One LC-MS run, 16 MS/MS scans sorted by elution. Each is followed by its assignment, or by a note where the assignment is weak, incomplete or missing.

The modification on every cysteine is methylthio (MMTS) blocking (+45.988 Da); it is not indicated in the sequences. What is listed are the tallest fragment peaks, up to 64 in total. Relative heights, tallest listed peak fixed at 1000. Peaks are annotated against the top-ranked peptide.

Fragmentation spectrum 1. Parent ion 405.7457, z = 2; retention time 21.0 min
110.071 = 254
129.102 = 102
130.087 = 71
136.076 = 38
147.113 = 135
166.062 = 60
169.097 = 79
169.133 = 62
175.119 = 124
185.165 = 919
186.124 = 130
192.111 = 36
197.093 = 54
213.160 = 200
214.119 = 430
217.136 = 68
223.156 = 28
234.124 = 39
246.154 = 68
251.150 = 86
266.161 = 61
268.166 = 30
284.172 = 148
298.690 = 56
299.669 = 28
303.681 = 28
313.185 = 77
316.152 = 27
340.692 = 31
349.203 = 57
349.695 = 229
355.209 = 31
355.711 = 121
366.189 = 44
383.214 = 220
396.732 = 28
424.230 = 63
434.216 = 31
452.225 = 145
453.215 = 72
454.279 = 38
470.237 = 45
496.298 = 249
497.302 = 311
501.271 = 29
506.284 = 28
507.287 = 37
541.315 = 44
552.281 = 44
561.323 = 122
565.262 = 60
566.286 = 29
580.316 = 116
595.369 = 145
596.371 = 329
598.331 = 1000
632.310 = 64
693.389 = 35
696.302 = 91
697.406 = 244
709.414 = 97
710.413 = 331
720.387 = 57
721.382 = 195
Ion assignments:
mz,ion
147.113,y1
284.172,y2
454.279,y4
541.315,y5
598.331,y6
299.669,y6^2+
349.203,y7^2+
213.160,b2
129.102,y1-H2O
130.087,y1-NH3
266.161,y2-H2O
580.316,y6-H2O
340.692,y7-NH3^2+
185.165,a2
110.071,imm H
Ranking:
1. LVGSGLHK (prob. 99%)
Modifications: none; Calculated mass: 809.4759 Da; Explained intensity: 39%; Bond coverage: 6 of 7

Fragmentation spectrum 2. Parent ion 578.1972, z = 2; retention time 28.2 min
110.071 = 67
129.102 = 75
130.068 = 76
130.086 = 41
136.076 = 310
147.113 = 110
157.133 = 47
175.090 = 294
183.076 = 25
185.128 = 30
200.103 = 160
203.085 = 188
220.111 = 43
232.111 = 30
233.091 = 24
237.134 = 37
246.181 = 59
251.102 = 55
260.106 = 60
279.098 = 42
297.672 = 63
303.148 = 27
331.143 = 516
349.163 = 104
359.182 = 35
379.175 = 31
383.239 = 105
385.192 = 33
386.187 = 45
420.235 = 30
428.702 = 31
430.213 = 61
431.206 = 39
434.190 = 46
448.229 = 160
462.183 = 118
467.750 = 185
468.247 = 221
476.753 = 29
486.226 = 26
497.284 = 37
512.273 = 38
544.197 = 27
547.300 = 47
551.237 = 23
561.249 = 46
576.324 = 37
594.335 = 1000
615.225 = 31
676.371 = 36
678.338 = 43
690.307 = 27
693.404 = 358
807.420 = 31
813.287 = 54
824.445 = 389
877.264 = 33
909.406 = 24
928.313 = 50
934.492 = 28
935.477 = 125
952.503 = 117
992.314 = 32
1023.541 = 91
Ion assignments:
mz,ion
147.113,y1
544.197,y4
615.225,y5
992.314,y8
279.098,b2
129.102,y1-H2O
130.086,y1-NH3
813.287,y7-CH4SO
928.313,y8-CH4SO
251.102,a2
136.076,imm Y
Ranking:
1. YDDM[Oxidation]ATCM[Oxidation]K (prob. 90%)
Modifications: oxidation on M4 and oxidation on M8; Calculated mass: 1154.3752 Da; Explained intensity: 13%; Bond coverage: 5 of 8

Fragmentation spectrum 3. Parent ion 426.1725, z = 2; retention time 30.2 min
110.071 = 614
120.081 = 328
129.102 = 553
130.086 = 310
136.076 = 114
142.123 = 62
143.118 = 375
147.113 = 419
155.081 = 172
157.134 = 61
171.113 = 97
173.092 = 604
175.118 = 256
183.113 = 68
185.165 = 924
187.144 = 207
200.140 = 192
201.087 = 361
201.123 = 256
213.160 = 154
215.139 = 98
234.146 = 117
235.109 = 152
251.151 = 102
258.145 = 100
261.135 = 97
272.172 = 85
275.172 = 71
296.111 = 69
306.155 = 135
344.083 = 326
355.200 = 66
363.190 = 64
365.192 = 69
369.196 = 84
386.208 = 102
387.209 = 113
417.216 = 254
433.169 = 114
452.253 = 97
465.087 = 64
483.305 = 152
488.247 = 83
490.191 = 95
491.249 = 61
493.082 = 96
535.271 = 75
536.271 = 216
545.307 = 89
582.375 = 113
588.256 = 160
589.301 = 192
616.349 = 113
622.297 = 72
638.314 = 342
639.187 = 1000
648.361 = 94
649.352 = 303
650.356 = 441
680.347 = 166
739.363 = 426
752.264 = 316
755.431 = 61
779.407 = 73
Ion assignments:
mz,ion
147.113,y1
296.111,y2
433.169,y3
490.191,y4
639.187,y5
752.264,y6
213.160,b2
129.102,y1-H2O
130.086,y1-NH3
185.165,a2
344.083,internal CGH
493.082,internal CGHC
110.071,imm H
Ranking:
1. VICGHCK (prob. 99%)
Modifications: only the fixed ones; Calculated mass: 850.3322 Da; Explained intensity: 38%; Bond coverage: 6 of 6; Source protein: Type 1 phosphatidylinositol 4,5-bisphosphate 4-phosphatase (Pip4p1, Q5PPM8)

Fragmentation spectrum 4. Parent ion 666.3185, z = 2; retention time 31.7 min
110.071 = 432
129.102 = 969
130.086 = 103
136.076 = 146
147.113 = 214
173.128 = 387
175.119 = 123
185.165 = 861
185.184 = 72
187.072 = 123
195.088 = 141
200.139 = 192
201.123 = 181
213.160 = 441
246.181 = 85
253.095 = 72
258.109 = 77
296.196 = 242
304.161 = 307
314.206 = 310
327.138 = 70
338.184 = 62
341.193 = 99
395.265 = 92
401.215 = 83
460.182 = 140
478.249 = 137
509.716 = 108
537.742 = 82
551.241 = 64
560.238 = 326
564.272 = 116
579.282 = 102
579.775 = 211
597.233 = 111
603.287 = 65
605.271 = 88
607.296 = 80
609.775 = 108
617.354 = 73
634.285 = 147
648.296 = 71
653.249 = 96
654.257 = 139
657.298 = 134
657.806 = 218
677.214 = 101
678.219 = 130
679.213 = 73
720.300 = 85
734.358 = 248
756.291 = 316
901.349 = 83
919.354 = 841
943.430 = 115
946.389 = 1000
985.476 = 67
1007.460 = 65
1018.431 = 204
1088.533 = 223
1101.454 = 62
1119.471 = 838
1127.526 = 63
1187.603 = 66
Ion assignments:
mz,ion
147.113,y1
341.193,y3
478.249,y4
607.296,y5
756.291,y6
919.354,y7
460.182,y7^2+
1018.431,y8
509.716,y8^2+
1119.471,y9
560.238,y9^2+
609.775,y10^2+
213.160,b2
314.206,b3
129.102,y1-H2O
130.086,y1-NH3
901.349,y7-H2O
1101.454,y9-H2O
551.241,y9-H2O^2+
296.196,b3-H2O
395.265,b4-H2O
185.165,a2
657.806,p-NH3^2+
173.128,internal VT-CO
195.088,internal HG
201.123,internal VT
110.071,imm H
136.076,imm Y
Ranking:
1. LVTVYCEHGHK (prob. 99%)
Modifications: only the fixed ones; Calculated mass: 1330.6162 Da; Explained intensity: 62%; Bond coverage: 9 of 10

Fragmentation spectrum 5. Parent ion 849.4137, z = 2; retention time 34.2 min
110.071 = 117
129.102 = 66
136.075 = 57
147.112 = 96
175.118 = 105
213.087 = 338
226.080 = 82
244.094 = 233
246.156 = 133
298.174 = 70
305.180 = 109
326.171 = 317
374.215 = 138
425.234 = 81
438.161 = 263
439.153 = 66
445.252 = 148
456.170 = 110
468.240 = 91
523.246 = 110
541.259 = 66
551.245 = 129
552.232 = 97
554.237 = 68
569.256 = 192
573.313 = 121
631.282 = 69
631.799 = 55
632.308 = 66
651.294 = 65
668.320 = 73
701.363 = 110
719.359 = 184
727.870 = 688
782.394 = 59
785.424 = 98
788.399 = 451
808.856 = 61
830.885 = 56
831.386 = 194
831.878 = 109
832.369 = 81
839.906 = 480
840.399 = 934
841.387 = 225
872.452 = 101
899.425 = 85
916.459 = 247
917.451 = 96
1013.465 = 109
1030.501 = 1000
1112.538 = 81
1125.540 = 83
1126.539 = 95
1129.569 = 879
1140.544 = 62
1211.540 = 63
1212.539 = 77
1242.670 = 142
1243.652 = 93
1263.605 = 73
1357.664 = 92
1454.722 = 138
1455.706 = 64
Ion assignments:
mz,ion
175.118,y1
246.156,y2
374.215,y3
445.252,y4
573.313,y5
701.363,y6
788.399,y7
916.459,y8
1030.501,y9
1129.569,y10
1242.670,y11
1357.664,y12
1454.722,y13
727.870,y13^2+
244.094,b2
456.170,b4
569.256,b5
668.320,b6
899.425,y8-NH3
1013.465,y9-NH3
1112.538,y10-NH3
719.359,y13-NH3^2+
226.080,b2-H2O
438.161,b4-H2O
439.153,b4-NH3
551.245,b5-H2O
552.232,b5-NH3
651.294,b6-NH3
541.259,a5
840.399,p-H2O^2+
213.087,internal PD
326.171,internal PDI
Ranking:
1. ENPDIVNQSQQAQAR (prob. 99%)
Modifications: none; Calculated mass: 1696.8129 Da; Explained intensity: 71%; Bond coverage: 13 of 14; Source protein: E3 ubiquitin-protein ligase ARIH2 (Arih2, A0A8I6A0Y1)

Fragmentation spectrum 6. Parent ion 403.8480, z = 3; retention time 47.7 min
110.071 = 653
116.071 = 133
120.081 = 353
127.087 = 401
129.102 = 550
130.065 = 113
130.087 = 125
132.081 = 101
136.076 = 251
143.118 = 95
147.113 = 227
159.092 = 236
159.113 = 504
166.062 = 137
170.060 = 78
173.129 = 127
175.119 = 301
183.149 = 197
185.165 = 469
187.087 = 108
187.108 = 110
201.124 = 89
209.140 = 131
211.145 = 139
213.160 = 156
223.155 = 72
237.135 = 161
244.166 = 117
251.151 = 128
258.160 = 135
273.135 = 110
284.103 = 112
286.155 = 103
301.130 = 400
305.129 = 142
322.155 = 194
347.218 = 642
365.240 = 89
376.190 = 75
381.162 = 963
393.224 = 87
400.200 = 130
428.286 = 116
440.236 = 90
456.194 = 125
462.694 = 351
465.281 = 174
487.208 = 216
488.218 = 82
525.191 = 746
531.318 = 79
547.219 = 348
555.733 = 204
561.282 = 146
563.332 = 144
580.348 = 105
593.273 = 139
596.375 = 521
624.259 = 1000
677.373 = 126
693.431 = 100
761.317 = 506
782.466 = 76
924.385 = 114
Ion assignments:
mz,ion
175.119,y1
376.190,y3
525.191,y4
624.259,y5
761.317,y6
381.162,y6^2+
924.385,y7
462.694,y7^2+
555.733,y8^2+
286.155,b2
547.219,y8-NH3^2+
258.160,a2
209.140,internal HV-CO
237.135,internal HV
273.135,internal YH-CO
301.130,internal YH
400.200,internal YHV
487.208,internal WYH
110.071,imm H
136.076,imm Y
159.092,imm W
Ranking:
1. VWYHVCSNR (prob. 99%)
Modifications: only the fixed ones; Calculated mass: 1208.5219 Da; Explained intensity: 48%; Bond coverage: 7 of 8; Source protein: ATP-dependent RNA helicase DDX1 (Ddx1, Q641Y8)

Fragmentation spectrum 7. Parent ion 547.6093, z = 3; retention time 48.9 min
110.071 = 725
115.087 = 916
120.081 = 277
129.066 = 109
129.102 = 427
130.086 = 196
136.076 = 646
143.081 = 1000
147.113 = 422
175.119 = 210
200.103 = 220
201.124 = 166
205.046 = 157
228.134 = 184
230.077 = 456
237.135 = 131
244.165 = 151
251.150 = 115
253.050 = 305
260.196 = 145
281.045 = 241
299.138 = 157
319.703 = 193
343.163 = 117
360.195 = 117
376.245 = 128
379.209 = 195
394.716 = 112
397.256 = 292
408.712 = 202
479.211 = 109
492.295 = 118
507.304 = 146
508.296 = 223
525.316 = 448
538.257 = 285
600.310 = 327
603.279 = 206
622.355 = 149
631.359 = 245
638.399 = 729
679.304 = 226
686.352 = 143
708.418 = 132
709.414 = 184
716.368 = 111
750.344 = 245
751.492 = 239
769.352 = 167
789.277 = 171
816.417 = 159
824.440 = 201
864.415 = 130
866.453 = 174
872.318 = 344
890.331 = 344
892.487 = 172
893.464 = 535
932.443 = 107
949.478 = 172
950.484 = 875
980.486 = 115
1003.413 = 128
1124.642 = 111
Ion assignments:
mz,ion
147.113,y1
260.196,y2
397.256,y3
525.316,y4
638.399,y5
319.703,y5^2+
376.245,y6^2+
1124.642,y11
631.359,y12^2+
281.045,b2
789.277,b8
890.331,b9
1003.413,b10
129.102,y1-H2O
130.086,y1-NH3
507.304,y4-H2O
622.355,y12-H2O^2+
872.318,b9-H2O
253.050,a2
379.209,internal IQH
492.295,internal LIQH
110.071,imm H
Ranking:
1. CMVHSAGGTLIQHLK (prob. 99%)
Modifications: only the fixed ones; Calculated mass: 1639.7997 Da; Explained intensity: 37%; Bond coverage: 10 of 14; Source protein: Acetoacetyl-CoA synthetase (Aacs, Q9JMI1)

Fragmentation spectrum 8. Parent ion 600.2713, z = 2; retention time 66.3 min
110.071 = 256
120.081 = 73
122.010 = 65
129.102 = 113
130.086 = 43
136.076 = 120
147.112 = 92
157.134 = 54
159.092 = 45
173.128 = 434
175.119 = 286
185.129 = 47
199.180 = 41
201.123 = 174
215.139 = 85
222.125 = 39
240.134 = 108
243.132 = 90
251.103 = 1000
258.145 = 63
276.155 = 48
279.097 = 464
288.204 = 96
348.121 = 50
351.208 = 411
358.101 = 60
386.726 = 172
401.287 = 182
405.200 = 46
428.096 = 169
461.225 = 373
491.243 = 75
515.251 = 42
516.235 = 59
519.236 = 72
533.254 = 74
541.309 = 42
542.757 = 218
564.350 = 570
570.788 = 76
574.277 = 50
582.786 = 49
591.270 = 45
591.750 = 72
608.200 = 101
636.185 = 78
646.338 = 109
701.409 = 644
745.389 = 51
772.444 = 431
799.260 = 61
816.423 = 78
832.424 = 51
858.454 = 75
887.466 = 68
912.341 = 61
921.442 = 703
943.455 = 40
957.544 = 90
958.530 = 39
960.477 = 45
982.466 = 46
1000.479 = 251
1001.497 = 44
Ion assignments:
mz,ion
175.119,y1
288.204,y2
401.287,y3
564.350,y4
701.409,y5
351.208,y5^2+
772.444,y6
386.726,y6^2+
921.442,y7
461.225,y7^2+
542.757,y8^2+
279.097,b2
428.096,b3
636.185,b5
799.260,b6
912.341,b7
251.103,a2
608.200,a5
591.270,p-H2O^2+
358.101,internal CAH
110.071,imm H
136.076,imm Y
Ranking:
1. DYCAHYLIR (prob. 99%)
Modifications: only the fixed ones; Calculated mass: 1198.5263 Da; Explained intensity: 66%; Bond coverage: 8 of 8; Source protein: NADH dehydrogenase [ubiquinone] 1 beta subcomplex subunit 7 (Ndufb7, D3ZLT1)

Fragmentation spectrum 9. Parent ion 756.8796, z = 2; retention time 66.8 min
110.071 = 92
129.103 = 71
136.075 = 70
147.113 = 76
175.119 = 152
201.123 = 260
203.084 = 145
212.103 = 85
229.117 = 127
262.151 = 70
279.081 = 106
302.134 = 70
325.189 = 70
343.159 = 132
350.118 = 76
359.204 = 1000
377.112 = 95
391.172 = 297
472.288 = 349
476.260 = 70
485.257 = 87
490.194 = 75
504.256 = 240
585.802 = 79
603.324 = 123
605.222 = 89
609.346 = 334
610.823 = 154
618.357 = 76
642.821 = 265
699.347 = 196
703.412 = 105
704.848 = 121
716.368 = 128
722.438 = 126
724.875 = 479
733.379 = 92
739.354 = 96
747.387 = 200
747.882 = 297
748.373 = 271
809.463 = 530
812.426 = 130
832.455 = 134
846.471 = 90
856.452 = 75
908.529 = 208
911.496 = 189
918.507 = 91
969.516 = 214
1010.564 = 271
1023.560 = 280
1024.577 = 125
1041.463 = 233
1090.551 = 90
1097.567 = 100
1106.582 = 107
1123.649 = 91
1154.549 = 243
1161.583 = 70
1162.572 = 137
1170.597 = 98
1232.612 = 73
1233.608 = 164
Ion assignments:
mz,ion
175.119,y1
262.151,y2
359.204,y3
472.288,y4
609.346,y5
722.438,y6
809.463,y7
908.529,y8
1023.560,y9
1170.597,y10
585.802,y10^2+
642.821,y11^2+
229.117,b2
343.159,b3
490.194,b4
605.222,b5
1041.463,b9
1154.549,b10
610.823,y11-CH4SO^2+
1090.551,b10-CH4SO
1233.608,b11-H2O
201.123,a2
724.875,p-CH4SO^2+
748.373,p-NH3^2+
302.134,internal DVS
377.112,internal NM[Oxidation]D
110.071,imm H
Ranking:
1. DLNM[Oxidation]DVSLHLPSR (prob. 99%)
Modifications: oxidation on M4; Calculated mass: 1511.7402 Da; Explained intensity: 56%; Bond coverage: 11 of 12; Source protein: Complement C3 (C3, P01026)

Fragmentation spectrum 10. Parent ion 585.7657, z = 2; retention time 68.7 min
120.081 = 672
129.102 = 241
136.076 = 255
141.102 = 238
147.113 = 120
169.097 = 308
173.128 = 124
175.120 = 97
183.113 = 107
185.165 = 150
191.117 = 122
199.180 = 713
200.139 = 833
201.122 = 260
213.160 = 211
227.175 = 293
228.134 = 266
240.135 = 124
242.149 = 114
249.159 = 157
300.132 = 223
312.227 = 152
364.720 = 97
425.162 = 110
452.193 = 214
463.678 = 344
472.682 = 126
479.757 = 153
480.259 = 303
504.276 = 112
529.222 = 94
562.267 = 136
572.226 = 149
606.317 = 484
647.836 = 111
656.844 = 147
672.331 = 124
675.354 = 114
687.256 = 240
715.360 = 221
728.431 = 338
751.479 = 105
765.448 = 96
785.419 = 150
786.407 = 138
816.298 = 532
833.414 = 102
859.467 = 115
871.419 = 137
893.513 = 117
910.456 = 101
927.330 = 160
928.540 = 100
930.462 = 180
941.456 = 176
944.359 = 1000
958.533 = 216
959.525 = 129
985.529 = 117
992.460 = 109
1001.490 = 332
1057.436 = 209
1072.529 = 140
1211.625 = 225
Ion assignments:
mz,ion
175.120,y1
425.162,y3
572.226,y4
687.256,y5
816.298,y6
944.359,y7
472.682,y7^2+
1057.436,y8
529.222,y8^2+
227.175,b2
927.330,y7-NH3
463.678,y7-H2O^2+
199.180,a2
120.081,imm F
Ranking:
1. ILQEDFTCR (prob. 99%)
Modifications: only the fixed ones; Calculated mass: 1169.5209 Da; Explained intensity: 34%; Bond coverage: 7 of 8; Source protein: Prolow-density lipoprotein receptor-related protein 1 (Lrp1, G3V928)

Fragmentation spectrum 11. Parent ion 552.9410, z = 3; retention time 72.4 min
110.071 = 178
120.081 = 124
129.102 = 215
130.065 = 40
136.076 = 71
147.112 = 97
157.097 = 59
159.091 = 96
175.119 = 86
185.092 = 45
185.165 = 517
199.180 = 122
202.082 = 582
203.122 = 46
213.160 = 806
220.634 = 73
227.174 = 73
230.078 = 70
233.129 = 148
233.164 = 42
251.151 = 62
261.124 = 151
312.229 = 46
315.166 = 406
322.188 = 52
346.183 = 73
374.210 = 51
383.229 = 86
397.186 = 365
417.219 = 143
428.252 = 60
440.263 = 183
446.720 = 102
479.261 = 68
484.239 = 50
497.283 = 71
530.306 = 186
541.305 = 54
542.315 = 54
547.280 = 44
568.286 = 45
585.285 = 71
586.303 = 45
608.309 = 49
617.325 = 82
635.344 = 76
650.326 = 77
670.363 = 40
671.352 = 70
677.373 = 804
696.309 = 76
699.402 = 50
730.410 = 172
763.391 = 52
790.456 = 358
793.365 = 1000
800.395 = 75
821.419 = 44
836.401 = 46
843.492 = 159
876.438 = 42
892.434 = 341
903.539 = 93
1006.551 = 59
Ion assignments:
mz,ion
147.112,y1
635.344,y5
821.419,y6
251.151,b2
479.261,b4
608.309,b5
836.401,b7
129.102,y1-H2O
617.325,y5-H2O
110.071,imm H
159.091,imm W
Ranking:
1. HLDLENNWM[Oxidation]LVEK (prob. 90%)
Modifications: oxidation on M9; Calculated mass: 1655.7977 Da; Explained intensity: 10%; Bond coverage: 6 of 12; Source protein: Adenosine kinase (Adk, Q64640)
Likely also present: SNLIFLAGNR, charge 2, m/z 552.81; its peaks: y1 175.119, b2 202.082, b3 315.166, y3 346.183, y4 417.219, b4 428.252, y5 530.306, y6 677.373, y7 790.456, y8 903.539

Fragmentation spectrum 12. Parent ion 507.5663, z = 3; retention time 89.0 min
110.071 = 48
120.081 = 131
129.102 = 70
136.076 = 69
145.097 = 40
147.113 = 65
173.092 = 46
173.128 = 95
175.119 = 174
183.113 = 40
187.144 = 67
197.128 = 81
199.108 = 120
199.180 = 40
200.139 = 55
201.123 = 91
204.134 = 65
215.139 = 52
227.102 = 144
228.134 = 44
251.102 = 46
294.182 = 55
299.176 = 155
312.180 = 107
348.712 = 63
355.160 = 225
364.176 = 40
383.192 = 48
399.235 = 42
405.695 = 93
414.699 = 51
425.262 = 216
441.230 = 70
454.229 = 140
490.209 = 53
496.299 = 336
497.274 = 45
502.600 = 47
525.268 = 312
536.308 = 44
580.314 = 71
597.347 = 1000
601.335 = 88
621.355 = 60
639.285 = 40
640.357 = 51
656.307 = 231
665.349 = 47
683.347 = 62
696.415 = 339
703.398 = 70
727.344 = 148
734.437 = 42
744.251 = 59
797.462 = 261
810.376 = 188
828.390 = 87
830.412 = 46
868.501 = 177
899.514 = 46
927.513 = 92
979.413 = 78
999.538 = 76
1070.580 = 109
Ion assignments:
mz,ion
175.119,y1
425.262,y3
683.347,y5
830.412,y6
979.413,y7
490.209,y7^2+
110.071,imm H
120.081,imm F
Ranking:
1. EDALICFEEHIR (prob. 90%)
Modifications: only the fixed ones; Calculated mass: 1519.6799 Da; Explained intensity: 11%; Bond coverage: 5 of 11

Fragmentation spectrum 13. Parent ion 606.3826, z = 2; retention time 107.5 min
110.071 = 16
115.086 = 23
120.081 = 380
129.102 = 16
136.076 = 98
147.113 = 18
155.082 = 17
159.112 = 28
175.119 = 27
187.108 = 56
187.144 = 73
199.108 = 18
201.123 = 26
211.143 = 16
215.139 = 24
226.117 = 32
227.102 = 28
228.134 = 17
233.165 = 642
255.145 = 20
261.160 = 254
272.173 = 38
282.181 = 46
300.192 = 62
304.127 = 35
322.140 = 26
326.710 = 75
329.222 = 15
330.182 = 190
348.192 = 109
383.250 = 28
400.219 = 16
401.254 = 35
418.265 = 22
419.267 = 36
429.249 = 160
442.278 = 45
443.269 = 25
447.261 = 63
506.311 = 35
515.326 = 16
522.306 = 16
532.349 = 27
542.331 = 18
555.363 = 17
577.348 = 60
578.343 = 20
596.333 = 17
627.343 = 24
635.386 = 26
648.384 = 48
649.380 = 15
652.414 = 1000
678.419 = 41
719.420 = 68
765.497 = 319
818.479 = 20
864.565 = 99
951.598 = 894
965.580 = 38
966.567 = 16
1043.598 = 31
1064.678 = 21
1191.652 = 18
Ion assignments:
mz,ion
175.119,y1
272.173,y2
442.278,y4
555.363,y5
652.414,y6
326.710,y6^2+
765.497,y7
383.250,y7^2+
864.565,y8
951.598,y9
1064.678,y10
261.160,b2
348.192,b3
447.261,b4
255.145,y2-NH3
635.386,y6-NH3
330.182,b3-H2O
429.249,b4-H2O
542.331,b5-H2O
233.165,a2
419.267,a4
159.112,internal SV-CO
187.108,internal SV
201.123,internal IS
211.143,internal LP
282.181,internal ISV-H2O
300.192,internal ISV
120.081,imm F
Ranking:
1. FISVLPLGLPR (prob. 99%)
Modifications: none; Calculated mass: 1210.7438 Da; Explained intensity: 82%; Bond coverage: 9 of 10; Source protein: unspecific monooxygenase (Cyp2t1, E9PSZ7)

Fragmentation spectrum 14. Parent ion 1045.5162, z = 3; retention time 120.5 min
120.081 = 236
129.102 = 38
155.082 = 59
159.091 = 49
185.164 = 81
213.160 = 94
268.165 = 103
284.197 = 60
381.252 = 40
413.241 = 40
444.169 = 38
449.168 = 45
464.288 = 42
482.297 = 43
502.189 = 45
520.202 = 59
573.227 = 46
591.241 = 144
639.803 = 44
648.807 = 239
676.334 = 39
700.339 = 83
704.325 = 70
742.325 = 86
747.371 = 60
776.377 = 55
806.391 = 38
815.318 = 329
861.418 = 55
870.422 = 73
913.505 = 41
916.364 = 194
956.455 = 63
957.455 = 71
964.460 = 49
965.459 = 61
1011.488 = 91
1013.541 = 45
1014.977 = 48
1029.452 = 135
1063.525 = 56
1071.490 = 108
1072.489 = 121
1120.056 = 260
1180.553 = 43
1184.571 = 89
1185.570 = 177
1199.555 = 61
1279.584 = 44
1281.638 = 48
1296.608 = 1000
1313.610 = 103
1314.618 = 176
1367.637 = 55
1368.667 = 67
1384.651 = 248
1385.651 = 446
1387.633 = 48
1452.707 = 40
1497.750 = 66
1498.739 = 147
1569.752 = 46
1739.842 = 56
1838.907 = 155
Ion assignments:
mz,ion
815.318,y7
916.364,y8
1029.452,y9
1199.555,y11
1296.608,y12
648.807,y12^2+
1452.707,y14
213.160,b2
284.197,b3
413.241,b4
776.377,b7
1281.638,b12
1368.667,b13
806.391,b15^2+
1739.842,b17
870.422,b17^2+
1838.907,b18
1279.584,y12-NH3
639.803,y12-H2O^2+
861.418,b17-H2O^2+
185.164,a2
155.082,internal PG
268.165,internal PGL
381.252,internal PGLL
482.297,internal PGLLT
120.081,imm F
159.091,imm W
Ranking:
1. VLAEFDTPGHTLSWGAGVPGLLTPCYSGSR (prob. 90%)
Modifications: only the fixed ones; Calculated mass: 3133.5001 Da; Explained intensity: 50%; Bond coverage: 14 of 29; Source protein: Beta-hexosaminidase subunit alpha (Hexa, Q641X3)
Likely also present: AAFDDAIAELDTLSEESYK, charge 2, m/z 1044.49; its peaks: b5 520.202, b6 591.241, b7 704.325, y6 742.325, y8 956.455, y9 1071.490, y10 1184.571, y11 1313.610, y12 1384.651

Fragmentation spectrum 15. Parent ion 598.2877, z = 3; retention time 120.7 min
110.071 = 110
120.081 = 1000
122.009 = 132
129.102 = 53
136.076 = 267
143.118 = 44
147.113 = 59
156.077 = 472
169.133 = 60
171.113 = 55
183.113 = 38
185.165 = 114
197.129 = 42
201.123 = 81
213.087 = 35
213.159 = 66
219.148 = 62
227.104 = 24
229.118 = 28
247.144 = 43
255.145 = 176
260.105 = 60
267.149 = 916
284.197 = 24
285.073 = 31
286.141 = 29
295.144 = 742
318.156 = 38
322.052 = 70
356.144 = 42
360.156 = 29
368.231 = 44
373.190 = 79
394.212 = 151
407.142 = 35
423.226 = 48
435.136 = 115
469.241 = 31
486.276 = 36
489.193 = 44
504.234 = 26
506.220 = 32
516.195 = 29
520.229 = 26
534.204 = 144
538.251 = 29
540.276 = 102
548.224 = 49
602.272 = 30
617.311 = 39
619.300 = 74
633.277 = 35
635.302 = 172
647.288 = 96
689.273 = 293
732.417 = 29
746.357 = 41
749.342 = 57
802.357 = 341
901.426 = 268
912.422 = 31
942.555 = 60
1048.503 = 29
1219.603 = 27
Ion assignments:
mz,ion
147.113,y1
1219.603,y10
229.118,b2
802.357,b7
129.102,y1-H2O
201.123,a2
110.071,imm H
120.081,imm F
Ranking:
1. EVCPVLDQFLCHVAK (prob. 65%)

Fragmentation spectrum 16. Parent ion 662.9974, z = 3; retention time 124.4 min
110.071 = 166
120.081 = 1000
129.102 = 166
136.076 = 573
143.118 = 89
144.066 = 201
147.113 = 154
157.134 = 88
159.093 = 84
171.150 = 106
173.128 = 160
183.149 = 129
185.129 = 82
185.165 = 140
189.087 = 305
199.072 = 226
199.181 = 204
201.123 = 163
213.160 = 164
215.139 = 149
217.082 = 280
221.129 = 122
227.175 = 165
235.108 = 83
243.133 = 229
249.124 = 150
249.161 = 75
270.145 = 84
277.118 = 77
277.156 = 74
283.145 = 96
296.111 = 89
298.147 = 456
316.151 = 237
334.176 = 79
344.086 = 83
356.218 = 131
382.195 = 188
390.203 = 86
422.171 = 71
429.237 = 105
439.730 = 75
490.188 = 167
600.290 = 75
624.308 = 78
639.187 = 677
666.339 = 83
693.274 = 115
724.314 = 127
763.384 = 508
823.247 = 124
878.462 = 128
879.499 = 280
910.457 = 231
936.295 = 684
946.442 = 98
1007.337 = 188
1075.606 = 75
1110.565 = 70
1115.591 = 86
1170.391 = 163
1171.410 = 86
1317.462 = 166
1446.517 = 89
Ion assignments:
mz,ion
147.113,y1
173.128,y3^2+
298.147,y5^2+
763.384,y7
382.195,y7^2+
910.457,y8
1110.565,y10
129.102,y1-H2O
215.139,y4-NH3^2+
199.072,b2-NH3
120.081,imm F
136.076,imm Y
Ranking:
1. QSNAEYLASLFPACTVVK (prob. 90%)
Modifications: only the fixed ones; Calculated mass: 1985.9591 Da; Explained intensity: 33%; Bond coverage: 6 of 17; Source protein: Metalloreductase STEAP3 (Steap3, Q5RKL5)

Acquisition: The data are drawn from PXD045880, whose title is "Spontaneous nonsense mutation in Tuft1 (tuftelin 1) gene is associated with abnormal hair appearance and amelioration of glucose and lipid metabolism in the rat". The sample was prepared from Rattus norvegicus. Sample details: strain: BXH6 recombinant inbred; material: liver; genotype: Tuft1 nonsense mutant. The proteins had been digested by trypsin. Mass spectrometer Orbitrap Exploris 480, fragmentation HCD.